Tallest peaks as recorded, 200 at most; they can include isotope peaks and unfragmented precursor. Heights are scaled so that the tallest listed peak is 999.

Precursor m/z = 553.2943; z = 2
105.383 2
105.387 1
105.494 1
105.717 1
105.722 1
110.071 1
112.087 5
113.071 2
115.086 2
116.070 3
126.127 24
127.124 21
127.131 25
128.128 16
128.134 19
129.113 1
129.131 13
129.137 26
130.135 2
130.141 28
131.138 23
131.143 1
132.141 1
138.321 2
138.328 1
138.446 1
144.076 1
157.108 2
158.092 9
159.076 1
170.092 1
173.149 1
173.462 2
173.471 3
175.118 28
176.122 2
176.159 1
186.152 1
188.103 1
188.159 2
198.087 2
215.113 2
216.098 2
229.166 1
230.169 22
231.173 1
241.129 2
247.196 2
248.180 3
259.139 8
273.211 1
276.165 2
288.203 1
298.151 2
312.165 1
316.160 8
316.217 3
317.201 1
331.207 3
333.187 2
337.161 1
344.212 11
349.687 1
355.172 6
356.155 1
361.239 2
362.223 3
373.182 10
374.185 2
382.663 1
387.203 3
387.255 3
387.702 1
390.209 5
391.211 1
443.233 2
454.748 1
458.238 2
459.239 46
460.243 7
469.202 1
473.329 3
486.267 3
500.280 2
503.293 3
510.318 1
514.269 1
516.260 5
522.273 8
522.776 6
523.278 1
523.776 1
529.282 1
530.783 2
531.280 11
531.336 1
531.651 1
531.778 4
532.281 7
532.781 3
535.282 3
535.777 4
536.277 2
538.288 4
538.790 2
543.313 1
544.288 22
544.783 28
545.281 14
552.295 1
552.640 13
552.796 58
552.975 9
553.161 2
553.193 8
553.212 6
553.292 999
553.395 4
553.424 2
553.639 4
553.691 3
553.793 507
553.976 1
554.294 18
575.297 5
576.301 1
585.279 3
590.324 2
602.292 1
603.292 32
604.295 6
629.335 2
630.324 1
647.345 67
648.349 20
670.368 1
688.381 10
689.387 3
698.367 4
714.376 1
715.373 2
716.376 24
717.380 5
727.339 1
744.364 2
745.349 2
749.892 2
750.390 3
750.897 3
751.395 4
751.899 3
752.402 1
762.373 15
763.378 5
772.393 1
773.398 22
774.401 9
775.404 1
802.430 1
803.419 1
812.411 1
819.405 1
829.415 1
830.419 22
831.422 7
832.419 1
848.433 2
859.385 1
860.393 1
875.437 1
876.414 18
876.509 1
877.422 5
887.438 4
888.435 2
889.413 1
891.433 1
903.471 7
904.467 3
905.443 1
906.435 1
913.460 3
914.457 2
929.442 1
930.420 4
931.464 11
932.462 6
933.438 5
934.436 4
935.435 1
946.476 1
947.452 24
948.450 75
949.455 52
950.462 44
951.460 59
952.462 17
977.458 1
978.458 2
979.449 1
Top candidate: (tmt)-NDGSIGGTR (99%)
Mods: a TMT 6/10/11-plex tag on the N-terminus; Elemental formula: C41[13C]4H77N14[15N]O17; Mass error: +1.3 ppm; Cleavages seen: 8 of 8; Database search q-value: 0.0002; Protein's organism: Chaetomium thermophilum; Measured neutral mass: 1104.574 Da
Ions assigned: 175.12 = y1, 276.17 = y2, 333.19 = y3, 390.21 = y4, 503.29 = y5, 590.32 = y6, 647.35 = y7, 762.37 = y8, 344.21 = b1, 459.24 = b2, 516.26 = b3, 603.29 = b4, 716.38 = b5, 773.40 = b6, 830.42 = b7, 931.46 = b8, 157.11 = y1-H2O, 158.09 = y1-NH3, 259.14 = y2-NH3, 316.16 = y3-NH3, 373.18 = y4-NH3, 486.27 = y5-NH3, 629.34 = y7-H2O, 630.32 = y7-NH3, 744.36 = y8-H2O, 745.35 = y8-NH3, 585.28 = b4-H2O, 698.37 = b5-H2O, 812.41 = b7-H2O, 913.46 = b8-H2O, 316.22 = a1, 575.30 = a4, 688.38 = a5, 903.47 = a8, 544.29 = parent-H2O(2+), 544.78 = parent-NH3(2+), 553.29 = parent(2+), 159.08 = int GT, 198.09 = int GGT-H2O, 216.10 = int GGT, 112.09 = imm(R-NH3), 129.11 = imm(R), 230.17 = tag ion, 126.13 = tag reporter, 127.12 = tag reporter, 127.13 = tag reporter, 128.13 = tag reporter, 128.13 = tag reporter, 129.13 = tag reporter, 129.14 = tag reporter, 130.14 = tag reporter, 130.14 = tag reporter, 131.14 = tag reporter, 131.14 = tag reporter, 132.14 = tag reporter isotope, 176.12 = y1 isotope, 231.17 = tag ion isotope, 374.19 = y4-NH3 isotope, 391.21 = y4 isotope, 460.24 = b2 isotope, 545.28 = parent-NH3(2+) isotope, 576.30 = a4 isotope, 604.30 = b4 isotope, 648.35 = y7 isotope, 689.39 = a5 isotope, 717.38 = b5 isotope, 763.38 = y8 isotope, 774.40 = b6 isotope, 775.40 = b6 2nd isotope, 831.42 = b7 isotope, 832.42 = b7 2nd isotope, 904.47 = a8 isotope, 914.46 = b8-H2O isotope, 932.46 = b8 isotope

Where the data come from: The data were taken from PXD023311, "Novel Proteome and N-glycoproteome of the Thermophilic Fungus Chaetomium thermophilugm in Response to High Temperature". Source organism: Thermochaetoides thermophila. Sample details: strain: CGMCC 3.17990; material: mycelium; medium: CCM medium; time: 3 days growth; temperature: 30, 50 and 55 °C mixed in one TMT set; fraction: 9. enzyme=trypsin. Run on Q Exactive Plus, fragmented with HCD.